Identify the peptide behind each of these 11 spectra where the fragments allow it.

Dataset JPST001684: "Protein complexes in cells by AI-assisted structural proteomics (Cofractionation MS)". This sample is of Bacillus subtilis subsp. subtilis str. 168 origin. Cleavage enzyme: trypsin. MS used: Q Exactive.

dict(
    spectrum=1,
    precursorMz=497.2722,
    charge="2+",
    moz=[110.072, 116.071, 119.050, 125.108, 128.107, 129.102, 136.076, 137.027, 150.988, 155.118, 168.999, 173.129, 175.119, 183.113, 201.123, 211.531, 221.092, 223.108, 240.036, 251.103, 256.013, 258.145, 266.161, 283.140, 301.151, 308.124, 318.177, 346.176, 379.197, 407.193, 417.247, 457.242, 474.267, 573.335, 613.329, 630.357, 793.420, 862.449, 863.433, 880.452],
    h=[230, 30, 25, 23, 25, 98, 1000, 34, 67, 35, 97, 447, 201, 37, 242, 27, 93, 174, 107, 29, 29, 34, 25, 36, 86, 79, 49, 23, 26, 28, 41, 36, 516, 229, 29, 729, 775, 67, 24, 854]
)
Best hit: ISYGVGVE(+14.02)R
Reliability: highly likely
Also possible: n/a
Mods: methylation on E8
Precursor mass error: +0.8 ppm
Fragment annotation: 136.076 = imm. Y; 173.129 = a2; 175.119 = y1; 183.113 = b2-H2O; 201.123 = b2; 221.092 = int(YG); 223.108 = int(SY-CO); 251.103 = int(SY); 301.151 = y2-NH3; 308.124 = int(SYG); 318.177 = y2; 346.176 = b3-H2O; 407.193 = int(SYGV); 417.247 = y3; 457.242 = y4-NH3; 474.267 = y4; 573.335 = y5; 613.329 = y6-NH3; 630.357 = y6; 793.420 = y7; 862.449 = y8-H2O; 863.433 = y8-NH3; 880.452 = y8

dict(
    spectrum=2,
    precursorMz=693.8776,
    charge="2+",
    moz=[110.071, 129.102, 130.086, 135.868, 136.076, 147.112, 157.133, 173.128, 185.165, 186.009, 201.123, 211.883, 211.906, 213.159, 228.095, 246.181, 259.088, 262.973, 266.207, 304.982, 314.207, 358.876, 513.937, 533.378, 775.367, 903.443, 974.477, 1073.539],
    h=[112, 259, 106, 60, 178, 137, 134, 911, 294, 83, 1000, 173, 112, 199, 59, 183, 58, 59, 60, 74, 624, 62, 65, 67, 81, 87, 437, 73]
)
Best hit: SILVAQEAAE(+14.02)DVK
Reliability: less likely
Also possible: SILVAQE(+14.02)AAEDVK - less likely; SILVAQEAAED(+14.02)VK - less likely
Localization is not certain.
Fragment annotation (best match): 129.102 = y1-H2O; 130.086 = y1-NH3; 147.112 = y1; 173.128 = a2; 185.165 = int(LV-CO); 201.123 = b2; 213.159 = int(LV); 246.181 = y2; 314.207 = b3; 903.443 = y8; 974.477 = y9; 1073.539 = y10

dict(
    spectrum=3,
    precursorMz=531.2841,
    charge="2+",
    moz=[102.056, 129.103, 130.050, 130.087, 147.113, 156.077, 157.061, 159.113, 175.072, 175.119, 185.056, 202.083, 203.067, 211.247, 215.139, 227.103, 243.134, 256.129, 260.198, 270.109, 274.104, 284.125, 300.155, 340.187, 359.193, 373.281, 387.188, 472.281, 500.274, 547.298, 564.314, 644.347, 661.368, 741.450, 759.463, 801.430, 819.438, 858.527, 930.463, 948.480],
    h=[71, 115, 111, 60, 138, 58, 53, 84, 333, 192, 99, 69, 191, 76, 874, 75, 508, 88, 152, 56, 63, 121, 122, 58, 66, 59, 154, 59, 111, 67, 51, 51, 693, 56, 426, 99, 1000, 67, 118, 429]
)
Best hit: unassigned

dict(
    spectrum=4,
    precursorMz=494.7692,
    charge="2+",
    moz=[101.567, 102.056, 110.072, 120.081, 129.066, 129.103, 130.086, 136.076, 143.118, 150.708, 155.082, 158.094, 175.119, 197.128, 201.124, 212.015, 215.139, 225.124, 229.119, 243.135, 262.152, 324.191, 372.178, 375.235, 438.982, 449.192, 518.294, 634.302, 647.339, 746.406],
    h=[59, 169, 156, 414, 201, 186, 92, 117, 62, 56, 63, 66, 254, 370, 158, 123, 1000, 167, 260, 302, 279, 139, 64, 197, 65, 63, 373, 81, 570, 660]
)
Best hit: EIVEE(+14.02)ISR
Reliability: highly likely
Also possible: n/a
Mods: methylation on E5
Precursor mass error: +0.2 ppm
Fragment annotation: 102.056 = a1; 158.094 = y1-NH3; 175.119 = y1; 201.124 = int(IS); 215.139 = a2; 225.124 = b2-H2O; 229.119 = int(VE); 243.135 = b2; 262.152 = y2; 324.191 = b3-H2O; 372.178 = int(VEE(+14.02)); 375.235 = y3; 518.294 = y4; 647.339 = y5; 746.406 = y6

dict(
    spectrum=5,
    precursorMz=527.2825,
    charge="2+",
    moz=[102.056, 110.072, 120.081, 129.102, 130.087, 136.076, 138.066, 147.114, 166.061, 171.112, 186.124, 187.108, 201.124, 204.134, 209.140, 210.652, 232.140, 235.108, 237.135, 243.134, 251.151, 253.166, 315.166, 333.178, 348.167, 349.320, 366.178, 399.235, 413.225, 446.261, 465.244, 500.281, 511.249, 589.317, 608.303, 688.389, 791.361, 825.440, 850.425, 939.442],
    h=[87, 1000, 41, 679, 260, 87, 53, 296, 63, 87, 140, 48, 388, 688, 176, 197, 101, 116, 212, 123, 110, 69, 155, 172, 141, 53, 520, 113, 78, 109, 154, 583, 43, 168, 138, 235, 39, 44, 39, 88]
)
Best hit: DLHVE(+14.02)IEGK
Reliability: highly likely
Also possible: n/a
Mods: methylation on E5
Precursor mass error: +0.2 ppm
Fragment annotation: 102.056 = imm. E; 110.072 = imm. H; 129.102 = y1-H2O; 130.087 = y1-NH3; 147.114 = y1; 186.124 = y2-H2O; 187.108 = y2-NH3; 201.124 = a2; 204.134 = y2; 209.140 = int(HV-CO); 237.135 = int(HV); 243.134 = int(VE(+14.02)); 251.151 = int(LH); 315.166 = y3-H2O; 333.178 = y3; 348.167 = b3-H2O; 366.178 = b3; 413.225 = y7²⁺; 446.261 = y4; 465.244 = b4; 589.317 = y5; 608.303 = b5; 688.389 = y6; 825.440 = y7; 850.425 = b7

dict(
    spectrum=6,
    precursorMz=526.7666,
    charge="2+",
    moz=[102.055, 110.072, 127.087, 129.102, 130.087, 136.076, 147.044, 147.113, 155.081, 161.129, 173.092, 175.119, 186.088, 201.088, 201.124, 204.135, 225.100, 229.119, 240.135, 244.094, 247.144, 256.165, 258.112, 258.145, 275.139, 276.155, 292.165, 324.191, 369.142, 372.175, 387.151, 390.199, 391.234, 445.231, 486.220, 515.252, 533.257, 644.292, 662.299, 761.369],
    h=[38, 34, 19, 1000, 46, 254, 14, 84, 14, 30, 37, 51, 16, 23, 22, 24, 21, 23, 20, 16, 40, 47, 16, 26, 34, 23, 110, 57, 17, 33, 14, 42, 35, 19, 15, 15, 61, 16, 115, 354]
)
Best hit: YKVEE(+14.02)NEK
Reliability: highly likely
Also possible: n/a
Mods: methylation on E5
Precursor mass error: +0.1 ppm
Fragment annotation: 102.055 = imm. E; 129.102 = y1-H2O; 130.087 = y1-NH3; 136.076 = imm. Y; 147.113 = y1; 201.124 = int(VE-CO); 229.119 = int(VE); 244.094 = int(NE); 258.145 = y2-H2O; 275.139 = b2-NH3; 276.155 = y2; 292.165 = b2; 369.142 = int(EE(+14.02)N-H2O); 372.175 = int(VEE(+14.02)); 387.151 = int(EE(+14.02)N); 390.199 = y3; 391.234 = b3; 445.231 = y7²⁺; 486.220 = int(VEE(+14.02)N); 515.252 = y4-H2O; 533.257 = y4; 644.292 = y5-H2O; 662.299 = y5; 761.369 = y6

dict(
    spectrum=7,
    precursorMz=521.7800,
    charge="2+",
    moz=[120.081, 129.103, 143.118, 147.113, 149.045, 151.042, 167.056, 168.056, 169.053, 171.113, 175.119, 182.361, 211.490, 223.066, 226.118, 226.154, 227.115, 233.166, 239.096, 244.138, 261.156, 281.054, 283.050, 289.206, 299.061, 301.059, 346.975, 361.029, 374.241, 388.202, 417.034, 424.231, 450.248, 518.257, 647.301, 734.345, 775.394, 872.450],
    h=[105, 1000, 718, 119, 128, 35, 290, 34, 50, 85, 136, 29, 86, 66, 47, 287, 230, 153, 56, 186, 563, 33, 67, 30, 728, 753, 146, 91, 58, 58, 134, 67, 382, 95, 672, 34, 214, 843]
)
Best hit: GIPKEE(+14.02)AER
Reliability: about even
Also possible: GIPKEEAE(+14.02)R - about even
Localization is not certain.
Fragment annotation (best match): 143.118 = a2; 171.113 = b2; 175.119 = y1; 388.202 = y6²⁺; 518.257 = y4; 647.301 = y5; 775.394 = y6; 872.450 = y7

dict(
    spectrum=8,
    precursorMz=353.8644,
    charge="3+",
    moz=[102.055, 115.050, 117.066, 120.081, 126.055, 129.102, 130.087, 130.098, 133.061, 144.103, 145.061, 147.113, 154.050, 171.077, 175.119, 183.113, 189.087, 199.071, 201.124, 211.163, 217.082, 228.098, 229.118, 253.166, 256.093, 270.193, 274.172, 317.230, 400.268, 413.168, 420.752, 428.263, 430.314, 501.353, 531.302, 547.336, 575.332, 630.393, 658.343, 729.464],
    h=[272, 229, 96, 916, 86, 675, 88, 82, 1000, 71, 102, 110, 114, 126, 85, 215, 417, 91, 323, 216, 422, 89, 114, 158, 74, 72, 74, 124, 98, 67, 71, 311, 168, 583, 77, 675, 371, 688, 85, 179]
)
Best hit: GGSEVEALR(+14.02)K
Reliability: highly likely
Also possible: n/a
Mods: methylation on R9
Precursor mass error: -0.6 ppm
Fragment annotation: 102.055 = imm. E; 115.050 = b2; 129.102 = y1-H2O; 130.087 = y1-NH3; 147.113 = y1; 317.230 = y2; 420.752 = y7-H2O²⁺; 430.314 = y3; 501.353 = y4; 630.393 = y5; 729.464 = y6

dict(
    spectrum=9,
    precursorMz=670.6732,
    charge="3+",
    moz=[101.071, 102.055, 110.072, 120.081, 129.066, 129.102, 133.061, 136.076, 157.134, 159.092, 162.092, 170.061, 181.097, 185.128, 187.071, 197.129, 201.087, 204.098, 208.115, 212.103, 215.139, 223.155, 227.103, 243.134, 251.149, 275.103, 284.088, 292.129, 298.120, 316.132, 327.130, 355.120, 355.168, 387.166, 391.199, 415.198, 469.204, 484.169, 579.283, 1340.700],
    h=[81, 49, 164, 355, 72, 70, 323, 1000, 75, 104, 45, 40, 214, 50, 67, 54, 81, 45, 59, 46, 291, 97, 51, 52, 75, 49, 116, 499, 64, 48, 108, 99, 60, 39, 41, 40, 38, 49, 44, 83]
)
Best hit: unassigned

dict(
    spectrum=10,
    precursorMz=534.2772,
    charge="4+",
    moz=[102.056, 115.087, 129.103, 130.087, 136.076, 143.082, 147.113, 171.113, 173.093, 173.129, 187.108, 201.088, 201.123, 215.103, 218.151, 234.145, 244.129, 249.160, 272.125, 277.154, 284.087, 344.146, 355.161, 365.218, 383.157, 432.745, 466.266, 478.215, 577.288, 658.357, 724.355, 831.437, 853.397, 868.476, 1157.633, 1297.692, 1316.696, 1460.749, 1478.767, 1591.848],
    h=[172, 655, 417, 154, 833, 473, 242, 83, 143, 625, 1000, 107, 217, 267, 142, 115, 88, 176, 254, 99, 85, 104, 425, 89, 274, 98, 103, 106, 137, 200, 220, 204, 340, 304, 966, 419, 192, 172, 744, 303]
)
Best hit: AAEN(+0.98)GVLYGTPTKHEVTFAK
Reliability: highly likely
Also possible: n/a
Mods: deamidation on N4
Precursor mass error: +2.6 ppm
Fragment annotation: 102.056 = imm. E; 115.087 = a2; 129.103 = y1-H2O; 130.087 = y1-NH3; 136.076 = imm. Y; 143.082 = b2; 147.113 = y1; 173.093 = int(AE-CO); 201.088 = int(AE); 201.123 = y2-NH3; 218.151 = y2; 244.129 = a3; 249.160 = int(LY-CO); 272.125 = b3; 277.154 = int(LY); 365.218 = y3; 466.266 = y4; 658.357 = y12²⁺; 831.437 = y7; 1157.633 = y10; 1297.692 = y12-H2O; 1460.749 = y13-H2O; 1478.767 = y13; 1591.848 = y14

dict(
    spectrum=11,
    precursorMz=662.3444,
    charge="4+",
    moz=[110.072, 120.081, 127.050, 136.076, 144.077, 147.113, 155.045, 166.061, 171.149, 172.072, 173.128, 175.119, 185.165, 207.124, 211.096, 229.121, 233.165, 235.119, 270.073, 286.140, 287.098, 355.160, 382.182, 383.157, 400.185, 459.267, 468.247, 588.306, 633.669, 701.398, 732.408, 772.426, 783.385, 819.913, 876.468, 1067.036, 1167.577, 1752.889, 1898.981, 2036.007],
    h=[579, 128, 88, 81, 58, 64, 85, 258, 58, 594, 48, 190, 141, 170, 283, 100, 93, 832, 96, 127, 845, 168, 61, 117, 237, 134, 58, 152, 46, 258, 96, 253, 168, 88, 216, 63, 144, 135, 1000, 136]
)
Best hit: NGDLLPHFITVRN(+0.98)GNSHAIENVAR with an M+1 precursor
Reliability: more likely than not
Also possible: NGDLLPHFITVRNGN(+0.98)SHAIENVAR with an M+1 precursor - less likely
Fragment annotation (best match): 110.072 = imm. H; 120.081 = imm. F; 144.077 = a2; 155.045 = b2-NH3; 172.072 = b2; 175.119 = y1; 207.124 = int(PH-CO); 235.119 = int(PH); 270.073 = b3-NH3; 286.140 = y5-NH3²⁺; 287.098 = b3; 383.157 = b4-NH3; 400.185 = b4; 459.267 = y4; 588.306 = y5; 633.669 = y17³⁺; 701.398 = y6; 772.426 = y7; 819.913 = y15²⁺; 876.468 = y16²⁺; 1067.036 = y19²⁺; 1167.577 = y11; 1898.981 = y17; 2036.007 = y18